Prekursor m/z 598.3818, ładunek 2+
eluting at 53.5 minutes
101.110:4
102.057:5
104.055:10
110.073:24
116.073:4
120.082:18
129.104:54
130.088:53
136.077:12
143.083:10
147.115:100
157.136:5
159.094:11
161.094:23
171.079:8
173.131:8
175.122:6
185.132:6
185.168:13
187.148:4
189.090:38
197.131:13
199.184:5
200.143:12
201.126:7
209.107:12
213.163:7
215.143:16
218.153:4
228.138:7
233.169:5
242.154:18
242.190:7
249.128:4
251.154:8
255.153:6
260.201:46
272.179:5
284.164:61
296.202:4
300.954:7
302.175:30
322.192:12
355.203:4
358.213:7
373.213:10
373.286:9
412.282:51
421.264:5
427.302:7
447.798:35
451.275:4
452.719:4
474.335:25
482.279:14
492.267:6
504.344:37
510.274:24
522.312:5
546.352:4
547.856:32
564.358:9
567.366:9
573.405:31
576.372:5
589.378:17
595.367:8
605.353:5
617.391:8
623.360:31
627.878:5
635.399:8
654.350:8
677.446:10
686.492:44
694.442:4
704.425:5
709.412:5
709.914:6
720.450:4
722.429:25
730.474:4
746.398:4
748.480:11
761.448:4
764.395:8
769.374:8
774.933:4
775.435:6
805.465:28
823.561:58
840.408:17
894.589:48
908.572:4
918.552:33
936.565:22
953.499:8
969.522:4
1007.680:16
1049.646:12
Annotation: 147.115 = y1 +K | 260.201 = y2 +L | 373.286 = y3 +L | 474.335 = y4 +T | 573.405 = y5 +V | 686.492 = y6 +L | 412.282 = y7++ +H | 894.589 = y8 +A | 447.798 = y8++ | 1007.680 = y9 +L | 504.344 = y9++ | 547.856 = y10++ +S | 189.090 = b2 +TS | 302.175 = b3 +L | 373.213 = b4 +A | 510.274 = b5 +H | 623.360 = b6 +L | 722.429 = b7 +V | 936.565 = b9 +TL | 1049.646 = b10 +L | 129.104 = y1-H2O | 130.088 = y1-NH3 | 242.190 = y2-H2O | 171.079 = b2-H2O | 284.164 = b3-H2O | 355.203 = b4-H2O | 492.267 = b5-H2O | 605.353 = b6-H2O | 704.425 = b7-H2O | 805.465 = b8-H2O | 918.552 = b9-H2O | 161.094 = a2 | 482.279 = a5 | 595.367 = a6 | 908.572 = a9 | 589.378 = precursor-H2O++ | 157.136 = int. LA-CO | 173.131 = int. SL-CO | 185.132 = int. LA | 185.168 = int. LV-CO | 187.148 = int. TL-CO | 197.131 = int. TL-H2O | 201.126 = int. SL | 209.107 = int. AH | 213.163 = int. LV | 215.143 = int. TL | 251.154 = int. HL | 322.192 = int. LAH | 421.264 = int. AHLV | 451.275 = int. HLVT | 101.110 = imm. K | 110.073 = imm. H
Suggested sequence: TSLAHLVTLLK
Est. probability: 99%
Mods: none; Calculated mass: 1194.7336 Da; Share of listed intensity explained: 74%; Bonds covered: 10 of 10; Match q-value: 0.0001; Measured neutral mass: 1194.749 Da
Apparently also in the isolation window: AAVIADAFFNR [z=2] - 143.083 = b2 | 175.122 = y1 | 242.154 = b3 | 654.350 = y5 | 769.374 = y6 | 840.408 = y7 | 953.499 = y8

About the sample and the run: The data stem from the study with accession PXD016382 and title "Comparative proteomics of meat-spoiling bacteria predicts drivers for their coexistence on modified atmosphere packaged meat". Experimental condition: material: bacterial cells; medium: meat simulation medium; time: exponential growth phase. Digested with trypsin. Instrument and fragmentation method: Q Exactive HF-X, HCD.